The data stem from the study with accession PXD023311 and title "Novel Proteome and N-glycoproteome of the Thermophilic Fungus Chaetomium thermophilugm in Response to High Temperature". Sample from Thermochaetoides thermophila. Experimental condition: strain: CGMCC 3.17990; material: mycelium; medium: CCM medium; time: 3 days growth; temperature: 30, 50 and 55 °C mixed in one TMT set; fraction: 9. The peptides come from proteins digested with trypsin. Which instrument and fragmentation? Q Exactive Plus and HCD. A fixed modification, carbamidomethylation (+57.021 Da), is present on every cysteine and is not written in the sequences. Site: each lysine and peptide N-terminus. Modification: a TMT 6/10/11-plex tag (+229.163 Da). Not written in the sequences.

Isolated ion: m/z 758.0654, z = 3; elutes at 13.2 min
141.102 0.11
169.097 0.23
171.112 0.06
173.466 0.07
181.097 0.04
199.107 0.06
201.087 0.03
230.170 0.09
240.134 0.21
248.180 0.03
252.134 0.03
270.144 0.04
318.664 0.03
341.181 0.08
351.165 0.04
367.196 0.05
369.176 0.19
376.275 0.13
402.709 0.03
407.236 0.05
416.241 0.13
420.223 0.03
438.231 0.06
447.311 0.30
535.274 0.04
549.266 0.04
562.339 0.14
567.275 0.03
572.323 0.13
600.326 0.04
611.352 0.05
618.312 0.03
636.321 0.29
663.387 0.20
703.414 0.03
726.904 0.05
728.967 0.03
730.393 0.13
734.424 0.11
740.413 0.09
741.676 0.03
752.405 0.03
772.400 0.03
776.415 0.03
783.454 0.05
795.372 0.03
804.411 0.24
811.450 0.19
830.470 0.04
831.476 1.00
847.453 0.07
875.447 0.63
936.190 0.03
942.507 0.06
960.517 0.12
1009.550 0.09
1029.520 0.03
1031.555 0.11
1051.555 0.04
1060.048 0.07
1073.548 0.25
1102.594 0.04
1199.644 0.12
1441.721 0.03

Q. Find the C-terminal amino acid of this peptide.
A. Lysine (K).

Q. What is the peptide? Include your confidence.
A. SM[+15.9949]ATPAAPTPAAEPATDAK (high)

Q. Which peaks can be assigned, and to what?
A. 831.48 y6; 875.45 b7; 447.31 y2; 636.32 b4; 1073.55 b9; 804.41 b6; 169.10 internal PA; 240.13 internal PAA; 663.39 y4; 369.18 internal PAAE; 811.45 b7-CH4SO; 562.34 y3; 572.32 b4-CH4SO; 416.24 y6++; 376.28 y1; 1199.64 y10; 960.52 y7; 141.10 internal PA-CO; 1031.56 y8; 734.42 y5; 230.17 whole tag; 1009.55 b9-CH4SO; 740.41 b6-CH4SO; 341.18 internal ATPA; 847.45 a7; 438.23 internal PAAPT; 199.11 internal TP; 171.11 internal TP-CO; 942.51 y7-H2O; 407.24 y6-H2O++; 367.20 internal APTP; 535.27 b3; 600.33 y10++; 181.10 internal TP-H2O; 270.14 internal ATP; 1102.59 y9; 252.13 internal ATP-H2O; 1441.72 b13; 618.31 b4-H2O; 567.28 internal PTPAAE; 201.09 internal AE; 776.42 a6

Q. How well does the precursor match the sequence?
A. Computed m/z 758.0680, giving -3.5 ppm error.

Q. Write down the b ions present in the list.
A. b3, b4, b6, b7, b9 and b13.